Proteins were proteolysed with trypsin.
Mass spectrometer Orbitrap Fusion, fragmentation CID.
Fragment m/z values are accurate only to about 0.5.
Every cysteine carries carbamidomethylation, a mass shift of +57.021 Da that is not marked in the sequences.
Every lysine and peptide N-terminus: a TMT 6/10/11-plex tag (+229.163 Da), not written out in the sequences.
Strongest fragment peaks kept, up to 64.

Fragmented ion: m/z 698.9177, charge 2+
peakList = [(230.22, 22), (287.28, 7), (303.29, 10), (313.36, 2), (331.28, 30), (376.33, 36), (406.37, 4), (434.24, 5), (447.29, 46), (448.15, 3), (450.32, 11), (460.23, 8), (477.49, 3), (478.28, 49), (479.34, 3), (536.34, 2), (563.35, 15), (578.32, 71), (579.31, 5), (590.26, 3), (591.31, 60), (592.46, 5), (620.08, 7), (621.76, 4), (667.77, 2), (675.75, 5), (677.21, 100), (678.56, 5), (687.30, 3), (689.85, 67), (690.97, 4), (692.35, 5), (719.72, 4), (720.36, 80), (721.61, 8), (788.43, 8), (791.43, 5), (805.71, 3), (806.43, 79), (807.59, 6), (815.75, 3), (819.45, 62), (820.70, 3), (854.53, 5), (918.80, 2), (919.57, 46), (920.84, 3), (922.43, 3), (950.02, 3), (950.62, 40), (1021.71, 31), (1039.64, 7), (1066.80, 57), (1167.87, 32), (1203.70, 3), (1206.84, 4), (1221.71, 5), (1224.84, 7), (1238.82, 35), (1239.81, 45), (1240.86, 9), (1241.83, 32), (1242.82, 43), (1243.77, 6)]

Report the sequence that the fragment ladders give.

Precursor m/z = 698.9177, charge = 2+, neutral mass = 1395.821 Da.

With water plus a proton (19.018) as the starting point, the y ladder from the C-terminus reads:
y1 376.33: +357.31 = K(+229.16)
y2 447.29: +70.96 = A
y3 578.32: +131.03 = M
y4 677.21: +98.89 = V
y5 806.43: +129.22 = E
y6 919.57: +113.14 = L/I
y7 1066.80: +147.23 = F
Last y -> MH+ (whole peptide): 330.03 = T with the terminal +229.16

The b series is read from the N-terminus and starts from a proton (1.007):
b1 331.28: +330.27 = T with the terminal +229.16
b2 478.28: +147.00 = F
b3 591.31: +113.03 = L/I
b4 720.36: +129.05 = E
b5 819.45: +99.09 = V
b6 950.62: +131.17 = M
From the final b ion to the whole peptide (MH+ minus water): 428.20 = perhaps A + K(+229.16) (order unknown)

The assignment is TFIEVMAK, and calculation gives its mass as 1395.820 Da. Note that the steps do not separate L from I.

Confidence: 99%
Explained peaks: 303.29 a1+, 331.28 b1+, 376.33 y1+, 447.29 y2+, 448.15 y2+ 13C, 450.32 a2+, 478.28 b2+, 479.34 b2+ 13C, 563.35 a3+, 578.32 y3+, 579.31 y3+ 13C, 591.31 b3+, 592.46 b3+ 13C, 677.21 y4+, 689.85 parent-H2O++, 720.36 b4+, 788.43 y5-H2O+, 791.43 a5+, 806.43 y5+, 807.59 y5+ 13C, 819.45 b5+, 919.57 y6+, 950.62 b6+, 1066.80 y7+